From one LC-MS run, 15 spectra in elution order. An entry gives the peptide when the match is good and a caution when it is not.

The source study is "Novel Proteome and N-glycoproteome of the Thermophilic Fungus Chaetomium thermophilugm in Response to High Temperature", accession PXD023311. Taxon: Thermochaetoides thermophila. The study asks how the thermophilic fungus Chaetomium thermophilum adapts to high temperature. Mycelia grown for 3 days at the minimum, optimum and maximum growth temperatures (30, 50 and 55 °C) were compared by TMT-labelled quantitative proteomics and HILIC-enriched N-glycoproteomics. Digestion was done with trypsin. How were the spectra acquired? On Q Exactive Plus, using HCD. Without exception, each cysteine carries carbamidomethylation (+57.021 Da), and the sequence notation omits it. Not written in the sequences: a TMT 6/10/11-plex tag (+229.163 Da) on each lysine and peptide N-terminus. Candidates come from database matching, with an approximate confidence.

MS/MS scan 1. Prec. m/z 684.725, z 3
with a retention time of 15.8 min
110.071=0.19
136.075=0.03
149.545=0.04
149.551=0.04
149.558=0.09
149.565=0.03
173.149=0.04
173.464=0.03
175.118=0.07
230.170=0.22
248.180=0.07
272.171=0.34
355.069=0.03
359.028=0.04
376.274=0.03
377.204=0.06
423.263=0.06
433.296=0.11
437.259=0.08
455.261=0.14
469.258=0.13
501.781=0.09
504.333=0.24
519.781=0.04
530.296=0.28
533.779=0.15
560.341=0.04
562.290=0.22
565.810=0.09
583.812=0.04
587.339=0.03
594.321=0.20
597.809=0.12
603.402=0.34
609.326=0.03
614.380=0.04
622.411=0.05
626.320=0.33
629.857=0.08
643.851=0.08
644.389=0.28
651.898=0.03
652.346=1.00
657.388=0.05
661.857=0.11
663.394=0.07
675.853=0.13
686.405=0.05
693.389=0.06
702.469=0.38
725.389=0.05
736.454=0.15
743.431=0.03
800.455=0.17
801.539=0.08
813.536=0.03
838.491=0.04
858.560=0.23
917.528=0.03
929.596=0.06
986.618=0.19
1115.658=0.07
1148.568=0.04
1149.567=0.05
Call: no reliable match

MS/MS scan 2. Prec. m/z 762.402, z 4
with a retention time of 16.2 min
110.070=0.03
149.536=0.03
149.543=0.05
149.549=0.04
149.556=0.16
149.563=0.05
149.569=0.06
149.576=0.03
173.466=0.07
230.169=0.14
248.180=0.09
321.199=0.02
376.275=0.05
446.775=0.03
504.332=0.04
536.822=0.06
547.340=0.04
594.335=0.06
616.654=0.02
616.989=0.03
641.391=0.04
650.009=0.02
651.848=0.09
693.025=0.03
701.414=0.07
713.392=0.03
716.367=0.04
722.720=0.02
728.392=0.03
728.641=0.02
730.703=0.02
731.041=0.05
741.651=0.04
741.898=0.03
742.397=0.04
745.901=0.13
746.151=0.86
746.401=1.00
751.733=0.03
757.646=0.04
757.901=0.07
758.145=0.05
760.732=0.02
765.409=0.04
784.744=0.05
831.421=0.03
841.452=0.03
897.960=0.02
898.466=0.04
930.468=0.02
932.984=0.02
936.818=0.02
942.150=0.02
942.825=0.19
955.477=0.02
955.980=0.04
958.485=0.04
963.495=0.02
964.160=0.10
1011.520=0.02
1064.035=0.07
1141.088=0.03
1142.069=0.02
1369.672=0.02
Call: LKQEDDDETEKFDAM[+15.9949]GNK with an M+1 precursor
Confidence: 90%
Mods: oxidation on M15
Bond coverage: 10 of 17
Protein match: Elongation factor 3 (CTHT_0030910, G0S468)
Interpreted peaks:
  230.169 intact tag
  376.275 y1
  536.822 b5 2+
  547.340 y3
  594.335 b6 2+
  651.848 b7 2+
  701.414 y5-CH4SO
  716.367 b8 2+
  722.720 b12 3+
  746.151 precursor-CH4SO 4+
  746.401 precursor-CH4SO 4+ iso1
  757.646 precursor-H2O 4+
  757.901 precursor-H2O 4+ iso1
  758.145 precursor-H2O 4+ iso2
  765.409 y5
  784.744 b14 3+
  831.421 b10 2+
  1141.088 b13 2+

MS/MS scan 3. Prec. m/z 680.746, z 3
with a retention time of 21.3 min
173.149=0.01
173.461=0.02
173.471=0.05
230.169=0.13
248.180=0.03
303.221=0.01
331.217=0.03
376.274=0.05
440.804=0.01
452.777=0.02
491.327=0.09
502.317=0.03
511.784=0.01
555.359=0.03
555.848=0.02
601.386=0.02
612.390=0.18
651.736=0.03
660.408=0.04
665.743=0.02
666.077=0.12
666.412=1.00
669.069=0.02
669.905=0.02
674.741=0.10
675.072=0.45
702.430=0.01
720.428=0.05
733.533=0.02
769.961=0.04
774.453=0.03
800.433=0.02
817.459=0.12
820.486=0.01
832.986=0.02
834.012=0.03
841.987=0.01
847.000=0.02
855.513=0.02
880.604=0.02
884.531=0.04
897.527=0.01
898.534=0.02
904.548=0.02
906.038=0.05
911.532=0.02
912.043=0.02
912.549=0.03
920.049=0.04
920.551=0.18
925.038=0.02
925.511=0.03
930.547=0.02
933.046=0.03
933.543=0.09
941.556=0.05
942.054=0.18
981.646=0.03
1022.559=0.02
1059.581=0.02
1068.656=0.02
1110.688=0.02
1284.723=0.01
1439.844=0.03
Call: RAPFDLFETKK with an M+1 precursor
Confidence: 70%
Interpreted peaks:
  230.169 intact tag
  376.274 y1
  555.848 y5 2+
  612.390 y6 2+
  669.905 y7 2+
  674.741 precursor-NH3 3+
  675.072 precursor-NH3 3+ iso1
  733.533 y2
  911.532 b6-H2O
  1059.581 b7-NH3
  1110.688 y5

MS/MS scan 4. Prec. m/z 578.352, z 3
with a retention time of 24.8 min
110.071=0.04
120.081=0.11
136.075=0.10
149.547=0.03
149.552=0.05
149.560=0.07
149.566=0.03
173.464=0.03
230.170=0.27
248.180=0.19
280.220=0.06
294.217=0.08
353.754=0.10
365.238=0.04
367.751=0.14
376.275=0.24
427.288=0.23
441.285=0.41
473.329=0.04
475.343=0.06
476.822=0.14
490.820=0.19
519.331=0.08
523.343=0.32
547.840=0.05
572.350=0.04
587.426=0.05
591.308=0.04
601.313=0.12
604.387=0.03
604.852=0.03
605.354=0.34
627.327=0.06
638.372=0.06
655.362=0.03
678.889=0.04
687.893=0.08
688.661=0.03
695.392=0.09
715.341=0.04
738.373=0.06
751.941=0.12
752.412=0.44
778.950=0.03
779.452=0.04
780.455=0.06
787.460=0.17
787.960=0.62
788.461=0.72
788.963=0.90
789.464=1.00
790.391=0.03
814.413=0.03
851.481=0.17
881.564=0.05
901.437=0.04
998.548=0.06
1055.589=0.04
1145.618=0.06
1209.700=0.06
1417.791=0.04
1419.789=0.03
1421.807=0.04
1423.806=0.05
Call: KFFVGGN[+0.9840]FK with an M+1 precursor
Confidence: 90%
Mods: deamidation on N7
Bond coverage: 8 of 8
Protein match: Triosephosphate isomerase (CTHT_0025650, G0S613)
Interpreted peaks:
  120.081 imm. F
  230.170 intact tag
  294.217 b1 2+
  367.751 b2 2+
  376.275 y1
  441.285 b3 2+
  490.820 b4 2+
  519.331 b5 2+
  523.343 y2
  547.840 b6 2+
  587.426 b1
  605.354 b7 2+
  638.372 y3
  678.889 b8 2+
  695.392 y4
  752.412 y5
  851.481 y6
  881.564 b3
  998.548 y7
  1145.618 y8
  1209.700 b7

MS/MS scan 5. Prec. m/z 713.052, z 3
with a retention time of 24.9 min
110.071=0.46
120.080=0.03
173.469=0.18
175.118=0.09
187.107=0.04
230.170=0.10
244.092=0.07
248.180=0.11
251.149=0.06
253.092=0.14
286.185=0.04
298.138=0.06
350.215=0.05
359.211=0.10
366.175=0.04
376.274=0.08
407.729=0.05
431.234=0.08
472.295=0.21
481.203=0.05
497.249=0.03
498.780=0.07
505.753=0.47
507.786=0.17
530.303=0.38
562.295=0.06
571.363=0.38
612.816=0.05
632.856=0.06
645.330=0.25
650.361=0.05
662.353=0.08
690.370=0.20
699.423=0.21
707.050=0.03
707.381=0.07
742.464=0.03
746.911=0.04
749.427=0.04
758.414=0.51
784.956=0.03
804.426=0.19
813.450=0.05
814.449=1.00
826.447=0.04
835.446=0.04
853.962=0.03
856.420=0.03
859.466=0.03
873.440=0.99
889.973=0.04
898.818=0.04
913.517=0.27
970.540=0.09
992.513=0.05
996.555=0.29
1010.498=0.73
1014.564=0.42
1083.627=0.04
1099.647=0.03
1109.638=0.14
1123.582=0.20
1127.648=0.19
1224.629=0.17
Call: EIVQDVTLHDLDVANAR
Confidence: 99%
Mods: only the fixed ones
Bond coverage: 14 of 16
Protein match: RuvB-like helicase (CTHT_0006820, G0RYI5)
Interpreted peaks:
  110.071 imm. H
  175.118 y1
  230.170 intact tag
  244.092 internal QD
  251.149 internal LH
  253.092 internal HD
  359.211 b1
  366.175 internal LHD
  431.234 y4
  472.295 b2
  481.203 internal HDLD
  505.753 y9 2+
  530.303 y5
  562.295 y10 2+
  571.363 b3
  612.816 y11 2+
  632.856 b9 2+
  645.330 y6
  662.353 y12 2+
  690.370 b10 2+
  699.423 b4
  707.050 precursor-H2O 3+
  707.381 precursor-NH3 3+
  746.911 b11 2+
  758.414 y7
  804.426 b12 2+
  814.449 b5
  853.962 b13 2+
  856.420 y8-NH3
  873.440 y8
  889.973 y16 2+
  913.517 b6
  996.555 b7-H2O
  1010.498 y9
  1014.564 b7
  1099.647 a8
  1109.638 b8-H2O
  1123.582 y10
  1127.648 b8
  1224.629 y11

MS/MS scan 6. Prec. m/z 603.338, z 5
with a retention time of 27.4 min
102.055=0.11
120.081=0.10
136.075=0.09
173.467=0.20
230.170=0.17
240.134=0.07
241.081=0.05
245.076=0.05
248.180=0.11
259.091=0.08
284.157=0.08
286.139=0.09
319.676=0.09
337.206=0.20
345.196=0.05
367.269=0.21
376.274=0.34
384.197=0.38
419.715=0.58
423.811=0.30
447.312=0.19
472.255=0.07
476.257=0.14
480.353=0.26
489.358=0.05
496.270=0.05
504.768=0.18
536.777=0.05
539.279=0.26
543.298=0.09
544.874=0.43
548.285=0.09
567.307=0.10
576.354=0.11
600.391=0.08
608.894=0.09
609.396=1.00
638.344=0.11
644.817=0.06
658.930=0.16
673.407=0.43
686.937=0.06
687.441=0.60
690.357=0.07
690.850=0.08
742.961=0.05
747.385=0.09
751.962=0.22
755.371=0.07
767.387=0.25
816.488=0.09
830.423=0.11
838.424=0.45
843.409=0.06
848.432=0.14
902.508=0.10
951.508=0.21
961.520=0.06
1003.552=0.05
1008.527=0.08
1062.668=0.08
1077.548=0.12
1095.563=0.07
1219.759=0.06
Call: HEAAEALGSLGDEEGVEEILKK with an M+1 precursor
Confidence: 99%
Mods: only the fixed ones
Bond coverage: 19 of 21
Protein match: Deoxyhypusine hydroxylase (LIA1, G0S556)
Interpreted peaks:
  102.055 imm. E
  230.170 intact tag
  241.081 internal EE-H2O
  245.076 internal DE
  259.091 internal EE
  284.157 b3 2+
  286.139 internal LGD
  319.676 b4 2+
  367.269 y2 2+
  376.274 y1
  384.197 b5 2+
  419.715 b6 2+
  423.811 y3 2+
  476.257 b7 2+
  480.353 y4 2+
  496.270 b2
  504.768 b8 2+
  539.279 b9-H2O 2+
  544.874 y5 2+
  548.285 b9 2+
  567.307 b3
  600.391 y6-H2O 2+
  609.396 y6 2+
  638.344 b4
  658.930 y7 2+
  687.441 y8 2+
  690.850 b12 2+
  742.961 y9-H2O 2+
  751.962 y9 2+
  755.371 b13 2+
  767.387 b5
  816.488 y10 2+
  838.424 b6
  902.508 y12 2+
  951.508 b7
  1008.527 b8
  1077.548 b9-H2O
  1095.563 b9

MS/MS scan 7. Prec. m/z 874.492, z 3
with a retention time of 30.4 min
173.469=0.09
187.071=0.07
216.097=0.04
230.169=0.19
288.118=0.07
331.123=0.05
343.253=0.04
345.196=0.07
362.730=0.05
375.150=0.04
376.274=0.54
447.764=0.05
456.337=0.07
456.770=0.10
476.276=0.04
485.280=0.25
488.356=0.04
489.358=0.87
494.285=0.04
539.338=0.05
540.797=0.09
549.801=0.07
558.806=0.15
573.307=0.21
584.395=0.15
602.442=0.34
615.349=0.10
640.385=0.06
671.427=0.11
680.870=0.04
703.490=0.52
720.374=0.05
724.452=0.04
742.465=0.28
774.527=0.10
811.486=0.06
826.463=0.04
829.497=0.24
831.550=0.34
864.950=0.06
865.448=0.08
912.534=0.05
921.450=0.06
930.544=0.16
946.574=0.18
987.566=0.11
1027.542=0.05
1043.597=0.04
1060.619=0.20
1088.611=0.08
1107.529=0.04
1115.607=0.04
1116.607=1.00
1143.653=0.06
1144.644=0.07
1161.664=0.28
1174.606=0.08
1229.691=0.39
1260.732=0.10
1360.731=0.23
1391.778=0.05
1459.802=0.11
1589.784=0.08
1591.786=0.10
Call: ILQSASTGEIMVTNDGATILK with an M+1 precursor
Confidence: 99%
Mods: only the fixed ones
Bond coverage: 20 of 20
Protein match: T-complex protein 1 subunit beta (CTHT_0000220, G0RXS5)
Interpreted peaks:
  187.071 internal GE
  216.097 internal QS
  230.169 intact tag
  288.118 internal TGE
  331.123 internal TND
  343.253 b1
  375.150 internal STGE
  376.274 y1
  456.337 b2
  489.358 y2
  584.395 b3
  602.442 y3
  671.427 b4
  703.490 y4
  724.452 b5-H2O
  742.465 b5
  774.527 y5
  811.486 b6-H2O
  829.497 b6
  831.550 y6
  912.534 b7-H2O
  930.544 b7
  946.574 y7
  987.566 b8
  1043.597 y8-NH3
  1060.619 y8
  1088.611 a9
  1116.607 b9
  1143.653 y9-H2O
  1144.644 y9-NH3
  1161.664 y9
  1229.691 b10
  1260.732 y10
  1360.731 b11
  1391.778 y11
  1459.802 b12

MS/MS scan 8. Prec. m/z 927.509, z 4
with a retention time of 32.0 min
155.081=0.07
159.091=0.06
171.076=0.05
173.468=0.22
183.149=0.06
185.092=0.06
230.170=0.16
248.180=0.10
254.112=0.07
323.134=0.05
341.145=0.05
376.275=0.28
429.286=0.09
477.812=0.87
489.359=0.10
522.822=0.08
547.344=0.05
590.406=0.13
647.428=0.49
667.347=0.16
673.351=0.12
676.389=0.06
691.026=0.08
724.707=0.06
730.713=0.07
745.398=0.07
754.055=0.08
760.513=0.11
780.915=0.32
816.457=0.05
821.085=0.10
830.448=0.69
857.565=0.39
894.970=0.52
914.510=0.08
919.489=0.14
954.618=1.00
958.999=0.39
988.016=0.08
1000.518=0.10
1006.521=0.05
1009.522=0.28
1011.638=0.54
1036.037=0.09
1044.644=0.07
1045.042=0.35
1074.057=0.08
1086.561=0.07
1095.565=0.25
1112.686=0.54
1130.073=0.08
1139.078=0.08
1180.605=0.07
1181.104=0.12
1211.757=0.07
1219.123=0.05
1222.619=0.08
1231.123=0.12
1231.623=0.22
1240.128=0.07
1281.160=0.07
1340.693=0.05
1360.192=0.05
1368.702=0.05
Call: FAVEVLRPMGCAVEQTATSTTVTGP[+15.9949]PIGTLK with an M+1 precursor
Confidence: 90%
Mods: oxidation on P25
Bond coverage: 20 of 30
Protein match: Pentafunctional AROM polypeptide (CTHT_0008860, G0S061)
Interpreted peaks:
  171.076 internal GP[+15.9949]
  230.170 intact tag
  376.275 y1
  429.286 y6 2+
  489.359 y2
  522.822 b7 2+
  547.344 b3
  590.406 y3
  647.428 y4
  676.389 b4
  745.398 b11 2+
  760.513 y5
  780.915 b12 2+
  830.448 b13 2+
  857.565 y6
  894.970 b14 2+
  958.999 b15 2+
  1000.518 b16-H2O 2+
  1009.522 b16 2+
  1036.037 b17-H2O 2+
  1044.644 b7
  1045.042 b17 2+
  1086.561 b18-H2O 2+
  1095.565 b18 2+
  1130.073 b19-H2O 2+
  1139.078 b19 2+
  1180.605 b20-H2O 2+
  1181.104 b20-H2O 2+ iso1
  1231.123 b21-H2O 2+
  1231.623 b21-NH3 2+
  1240.128 b21 2+
  1281.160 b22-NH3 2+
  1360.192 b24-NH3 2+
  1368.702 b24 2+

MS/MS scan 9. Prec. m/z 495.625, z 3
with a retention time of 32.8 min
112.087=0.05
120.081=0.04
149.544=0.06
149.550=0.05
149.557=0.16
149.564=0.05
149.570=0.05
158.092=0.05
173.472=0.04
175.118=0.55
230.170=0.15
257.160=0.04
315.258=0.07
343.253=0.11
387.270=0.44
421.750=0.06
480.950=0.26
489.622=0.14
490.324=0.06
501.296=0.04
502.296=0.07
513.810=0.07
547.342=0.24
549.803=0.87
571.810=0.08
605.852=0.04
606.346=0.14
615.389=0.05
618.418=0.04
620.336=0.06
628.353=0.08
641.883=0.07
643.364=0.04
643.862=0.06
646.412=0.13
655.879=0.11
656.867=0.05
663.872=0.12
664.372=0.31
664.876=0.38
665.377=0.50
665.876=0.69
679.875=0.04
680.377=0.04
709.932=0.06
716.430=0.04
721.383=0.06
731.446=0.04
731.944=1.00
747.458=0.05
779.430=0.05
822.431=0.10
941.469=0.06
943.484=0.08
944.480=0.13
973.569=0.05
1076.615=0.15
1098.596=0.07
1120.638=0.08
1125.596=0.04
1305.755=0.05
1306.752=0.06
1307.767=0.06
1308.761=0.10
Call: no confident match

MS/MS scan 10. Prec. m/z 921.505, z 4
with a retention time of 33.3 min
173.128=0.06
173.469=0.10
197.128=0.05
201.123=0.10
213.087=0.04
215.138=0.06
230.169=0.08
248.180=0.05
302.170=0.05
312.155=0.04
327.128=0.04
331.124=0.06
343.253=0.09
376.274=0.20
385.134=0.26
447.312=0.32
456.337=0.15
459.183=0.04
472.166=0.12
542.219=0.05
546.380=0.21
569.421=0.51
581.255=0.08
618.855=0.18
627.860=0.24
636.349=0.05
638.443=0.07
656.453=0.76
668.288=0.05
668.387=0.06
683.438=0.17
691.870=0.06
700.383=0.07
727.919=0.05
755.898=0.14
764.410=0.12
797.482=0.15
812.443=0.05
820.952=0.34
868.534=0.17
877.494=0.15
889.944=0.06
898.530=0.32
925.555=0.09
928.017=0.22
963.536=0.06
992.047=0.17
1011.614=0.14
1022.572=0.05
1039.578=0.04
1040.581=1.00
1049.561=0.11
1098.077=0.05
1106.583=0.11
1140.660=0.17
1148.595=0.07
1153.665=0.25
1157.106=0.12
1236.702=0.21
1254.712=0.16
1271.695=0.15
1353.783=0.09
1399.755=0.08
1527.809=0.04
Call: ILISPDGDITVTNDGATILQQM[+15.9949]EITNHVAK with an M+1 precursor
Confidence: 80%
Interpreted peaks:
  173.128 internal IS-CO
  197.128 internal IT-H2O
  201.123 internal IS
  213.087 internal PD
  215.138 internal IT
  230.169 intact tag
  302.170 internal TVT
  331.124 internal TND
  343.253 b1
  376.274 y1
  385.134 internal PDGD
  447.312 y2
  456.337 b2
  546.380 y3
  569.421 b3
  638.443 b4-H2O
  656.453 b4
  683.438 y4
  797.482 y5
  868.534 b6
  898.530 y6
  925.555 b7
  1011.614 y7
  1022.572 b8-H2O
  1040.581 b8
  1140.660 y8
  1153.665 b9
  1236.702 b10-H2O
  1254.712 b10
  1353.783 b11

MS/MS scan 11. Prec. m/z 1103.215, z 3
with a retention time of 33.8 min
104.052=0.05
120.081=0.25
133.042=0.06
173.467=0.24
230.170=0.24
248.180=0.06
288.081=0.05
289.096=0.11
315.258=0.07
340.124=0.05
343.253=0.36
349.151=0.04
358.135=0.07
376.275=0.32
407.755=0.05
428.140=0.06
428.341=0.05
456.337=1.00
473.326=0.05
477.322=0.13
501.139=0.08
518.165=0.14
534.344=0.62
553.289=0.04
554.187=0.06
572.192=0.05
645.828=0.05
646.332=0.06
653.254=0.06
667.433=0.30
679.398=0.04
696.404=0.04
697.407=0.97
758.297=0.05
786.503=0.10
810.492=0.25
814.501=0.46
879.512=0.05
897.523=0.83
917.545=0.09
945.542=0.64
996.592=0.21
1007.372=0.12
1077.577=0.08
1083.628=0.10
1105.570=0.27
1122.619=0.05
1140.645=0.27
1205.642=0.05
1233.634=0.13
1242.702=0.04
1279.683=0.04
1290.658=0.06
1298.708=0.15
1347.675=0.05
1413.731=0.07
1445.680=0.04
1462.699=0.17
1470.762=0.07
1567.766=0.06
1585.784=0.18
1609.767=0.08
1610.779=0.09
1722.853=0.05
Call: IIPNFMCQGGDFIN[+0.9840]GDGTGSVSIYGTK
Confidence: 90%
Mods: deamidation on N14
Bond coverage: 24 of 26
Protein match: Peptidyl-prolyl cis-trans isomerase (CTHT_0058210, G0SCS0)
Interpreted peaks:
  104.052 imm. M
  120.081 imm. F
  133.042 imm. C(cam)
  230.170 intact tag
  288.081 internal N[+0.9840]GD
  289.096 internal CQ
  315.258 a1
  343.253 b1
  358.135 internal QGGD
  376.275 y1
  428.341 a2
  456.337 b2
  477.322 y2
  534.344 y3
  667.433 b4
  679.398 y4-H2O
  697.407 y4
  786.503 a5
  810.492 y5
  814.501 b5
  879.512 y6-H2O
  897.523 y6
  917.545 a6
  945.542 b6
  996.592 y7
  1077.577 a7
  1083.628 y8
  1105.570 b7
  1140.645 y9
  1205.642 a8
  1233.634 b8
  1290.658 b9
  1298.708 y11
  1347.675 b10
  1413.731 y12
  1445.680 b11-NH3
  1462.699 b11
  1470.762 y13
  1567.766 y14-H2O
  1585.784 y14
  1609.767 b12
  1610.779 b12 iso1
  1722.853 b13

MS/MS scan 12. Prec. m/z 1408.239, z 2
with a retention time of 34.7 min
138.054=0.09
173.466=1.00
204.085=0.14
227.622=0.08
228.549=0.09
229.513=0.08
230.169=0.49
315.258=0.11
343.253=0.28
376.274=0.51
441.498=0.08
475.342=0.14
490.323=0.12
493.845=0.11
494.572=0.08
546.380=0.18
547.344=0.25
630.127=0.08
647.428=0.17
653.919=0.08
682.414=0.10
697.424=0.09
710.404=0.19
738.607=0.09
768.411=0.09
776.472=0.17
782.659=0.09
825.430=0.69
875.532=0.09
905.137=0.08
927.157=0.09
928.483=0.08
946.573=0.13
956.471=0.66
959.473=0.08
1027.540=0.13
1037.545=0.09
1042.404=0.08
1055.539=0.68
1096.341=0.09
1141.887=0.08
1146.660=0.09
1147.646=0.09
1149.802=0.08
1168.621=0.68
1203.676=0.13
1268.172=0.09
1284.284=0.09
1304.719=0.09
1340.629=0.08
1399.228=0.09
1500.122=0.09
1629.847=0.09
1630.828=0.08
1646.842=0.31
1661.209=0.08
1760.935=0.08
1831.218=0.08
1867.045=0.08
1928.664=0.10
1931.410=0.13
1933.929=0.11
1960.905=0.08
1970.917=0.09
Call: LFGYDMVLPMNTGAEAVETAVK with an M+1 precursor
Confidence: 95%
Mods: only the fixed ones
Bond coverage: 18 of 21
Protein match: Ornithine aminotransferase (CTHT_0070940, G0SFI4)
Interpreted peaks:
  230.169 intact tag
  315.258 a1
  343.253 b1
  376.274 y1
  475.342 y2
  490.323 b2
  546.380 y3
  547.344 b3
  647.428 y4
  682.414 a4
  710.404 b4
  776.472 y5
  825.430 b5
  875.532 y6
  946.573 y7
  956.471 b6
  1027.540 a7
  1055.539 b7
  1146.660 y9
  1168.621 b8
  1203.676 y10
  1304.719 y11
  1399.228 precursor-NH3 2+
  1646.842 y14

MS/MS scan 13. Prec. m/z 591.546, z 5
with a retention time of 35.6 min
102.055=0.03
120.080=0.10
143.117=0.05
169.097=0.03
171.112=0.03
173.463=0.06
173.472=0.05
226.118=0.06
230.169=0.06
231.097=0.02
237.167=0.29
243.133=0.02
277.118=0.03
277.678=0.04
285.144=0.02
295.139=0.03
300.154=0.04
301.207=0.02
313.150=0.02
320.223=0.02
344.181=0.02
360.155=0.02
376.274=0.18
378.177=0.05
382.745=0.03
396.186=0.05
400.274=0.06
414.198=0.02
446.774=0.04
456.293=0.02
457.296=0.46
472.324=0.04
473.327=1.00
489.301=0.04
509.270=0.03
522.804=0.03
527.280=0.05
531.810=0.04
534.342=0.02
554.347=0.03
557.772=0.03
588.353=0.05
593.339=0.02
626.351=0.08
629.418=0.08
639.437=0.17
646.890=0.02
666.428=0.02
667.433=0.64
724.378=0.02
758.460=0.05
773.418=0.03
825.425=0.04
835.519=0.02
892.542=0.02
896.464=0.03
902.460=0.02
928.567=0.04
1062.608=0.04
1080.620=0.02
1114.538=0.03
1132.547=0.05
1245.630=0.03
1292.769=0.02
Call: AVGPIPAGSTLVFETELIGIEGVPK with an M+1 precursor
Confidence: 99%
Mods: only the fixed ones
Bond coverage: 14 of 24
Protein match: peptidylprolyl isomerase (CTHT_0048110, G0SAX2)
Interpreted peaks:
  102.055 imm. E
  120.080 imm. F
  143.117 internal IG-CO
  169.097 internal PA
  171.112 internal IG
  226.118 internal PAG
  230.169 intact tag
  231.097 internal ET
  237.167 y2 2+
  243.133 internal EL
  277.118 internal FE
  300.154 internal GIE
  301.207 b1
  313.150 internal PAGS
  344.181 internal TEL
  376.274 y1
  400.274 b2
  414.198 internal PAGST
  457.296 b3
  473.327 y2
  527.280 internal PAGSTL
  554.347 b4
  629.418 y4
  639.437 a5
  667.433 b5
  758.460 y5
  835.519 b7
  892.542 b8
  928.567 y7
  1062.608 b10-H2O
  1080.620 b10
  1292.769 b12

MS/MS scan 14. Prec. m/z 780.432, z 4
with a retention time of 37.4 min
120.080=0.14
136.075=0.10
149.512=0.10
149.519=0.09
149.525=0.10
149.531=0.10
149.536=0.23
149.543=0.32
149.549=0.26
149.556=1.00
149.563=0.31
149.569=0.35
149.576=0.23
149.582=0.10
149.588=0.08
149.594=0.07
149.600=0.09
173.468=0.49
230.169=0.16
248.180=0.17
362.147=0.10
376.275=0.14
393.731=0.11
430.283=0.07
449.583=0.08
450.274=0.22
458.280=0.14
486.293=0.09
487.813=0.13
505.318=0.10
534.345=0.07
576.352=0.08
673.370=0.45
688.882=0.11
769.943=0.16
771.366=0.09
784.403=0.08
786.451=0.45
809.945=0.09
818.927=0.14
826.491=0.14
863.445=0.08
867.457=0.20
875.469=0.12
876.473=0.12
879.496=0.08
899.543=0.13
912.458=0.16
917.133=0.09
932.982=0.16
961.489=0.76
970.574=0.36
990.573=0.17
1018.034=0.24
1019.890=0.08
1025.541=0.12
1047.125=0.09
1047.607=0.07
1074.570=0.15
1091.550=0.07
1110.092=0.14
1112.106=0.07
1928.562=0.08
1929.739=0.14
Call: SLQDIIAILGMDELSEADKLTVER with an M+1 precursor
Confidence: 99%
Mods: only the fixed ones
Bond coverage: 12 of 23
Protein match: ATP synthase subunit beta (CTHT_0006240, G0RYC9)
Interpreted peaks:
  230.169 intact tag
  430.283 b2
  487.813 y6 2+
  673.370 b4
  688.882 y10 2+
  786.451 b5
  809.945 y12 2+
  867.457 y13 2+
  899.543 b6
  932.982 y14 2+
  961.489 y15 2+
  970.574 b7
  1018.034 y16 2+
  1074.570 y17 2+
  1110.092 y18 2+

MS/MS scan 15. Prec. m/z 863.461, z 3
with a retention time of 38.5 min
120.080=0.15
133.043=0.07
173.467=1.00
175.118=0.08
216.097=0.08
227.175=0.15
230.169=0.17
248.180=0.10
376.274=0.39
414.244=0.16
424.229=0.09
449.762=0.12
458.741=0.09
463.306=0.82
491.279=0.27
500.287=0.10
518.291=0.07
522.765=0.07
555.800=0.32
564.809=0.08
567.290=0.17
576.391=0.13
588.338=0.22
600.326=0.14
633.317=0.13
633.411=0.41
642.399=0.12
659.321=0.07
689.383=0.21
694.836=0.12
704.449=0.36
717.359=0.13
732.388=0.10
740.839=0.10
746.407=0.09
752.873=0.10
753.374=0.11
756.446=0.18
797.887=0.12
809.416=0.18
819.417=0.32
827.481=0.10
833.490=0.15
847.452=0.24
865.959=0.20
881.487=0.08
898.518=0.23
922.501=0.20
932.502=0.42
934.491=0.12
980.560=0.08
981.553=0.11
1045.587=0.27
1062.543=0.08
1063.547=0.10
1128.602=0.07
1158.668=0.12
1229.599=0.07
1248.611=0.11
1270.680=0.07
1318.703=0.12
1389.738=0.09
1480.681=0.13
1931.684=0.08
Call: IN[+0.9840]AINAATEAACLILSVDETIR
Confidence: 95%
Mods: deamidation on N2
Bond coverage: 15 of 21
Protein match: T-complex protein 1 subunit eta (CTHT_0018870, G0S2X8)
Interpreted peaks:
  133.043 imm. C(cam)
  175.118 y1
  230.169 intact tag
  500.287 y4-H2O
  518.291 y4
  633.317 y5
  642.399 b4
  732.388 y6
  756.446 b5
  819.417 y7
  827.481 b6
  881.487 b7-NH3
  898.518 b7
  932.502 y8
  981.553 b8-H2O
  1045.587 y9
  1128.602 b9
  1158.668 y10
  1270.680 b11
  1318.703 y11
  1389.738 y12